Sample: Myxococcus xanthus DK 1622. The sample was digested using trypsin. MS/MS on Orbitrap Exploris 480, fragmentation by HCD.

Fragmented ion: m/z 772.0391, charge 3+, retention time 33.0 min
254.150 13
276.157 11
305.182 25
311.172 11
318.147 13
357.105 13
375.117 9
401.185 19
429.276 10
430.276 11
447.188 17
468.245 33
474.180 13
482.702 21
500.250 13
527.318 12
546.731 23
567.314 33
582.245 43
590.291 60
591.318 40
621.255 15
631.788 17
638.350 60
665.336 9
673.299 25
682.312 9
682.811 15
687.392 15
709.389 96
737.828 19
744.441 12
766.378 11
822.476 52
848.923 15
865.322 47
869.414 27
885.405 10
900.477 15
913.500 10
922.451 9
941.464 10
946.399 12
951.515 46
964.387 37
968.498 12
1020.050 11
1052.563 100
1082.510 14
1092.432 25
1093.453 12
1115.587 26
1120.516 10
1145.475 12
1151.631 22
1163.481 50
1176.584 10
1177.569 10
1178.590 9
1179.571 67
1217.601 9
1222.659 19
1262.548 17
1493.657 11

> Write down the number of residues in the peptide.
It has 22 residues.

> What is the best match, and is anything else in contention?
YGPESSEDVQAVTELAAVYSAK
Assignment confidence: 99%

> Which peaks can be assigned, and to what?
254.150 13 ?
276.157 11 ?
305.182 25 y3
311.172 11 ?
318.147 13 b3
357.105 13 ?
375.117 9 ?
401.185 19 ?
429.276 10 ?
430.276 11 ?
447.188 17 b4
468.245 33 y4
474.180 13 ?
482.702 21 ?
500.250 13 ?
527.318 12 ?
546.731 23 ?
567.314 33 y5
582.245 43 ?
590.291 60 ?
591.318 40 ?
621.255 15 b6
631.788 17 ?
638.350 60 y6
665.336 9 ?
673.299 25 ?
682.312 9 ?
682.811 15 ?
687.392 15 ?
709.389 96 y7
737.828 19 ?
744.441 12 ?
766.378 11 ?
822.476 52 y8
848.923 15 ?
865.322 47 b8
869.414 27 ?
885.405 10 ?
900.477 15 ?
913.500 10 ?
922.451 9 ?
941.464 10 ?
946.399 12 ?
951.515 46 y9
964.387 37 b9
968.498 12 ?
1020.050 11 ?
1052.563 100 y10
1082.510 14 ?
1092.432 25 ?
1093.453 12 ?
1115.587 26 ?
1120.516 10 ?
1145.475 12 b11-18
1151.631 22 y11
1163.481 50 b11
1176.584 10 ?
1177.569 10 ?
1178.590 9 ?
1179.571 67 ?
1217.601 9 ?
1222.659 19 y12
1262.548 17 b12
1493.657 11 ?
Likely interfering peptide: DDSGVFPGYTVPNVYDPM(ox)ISK [z=3] - b4 375.117, b5 474.180, y5 591.318, y10 1179.571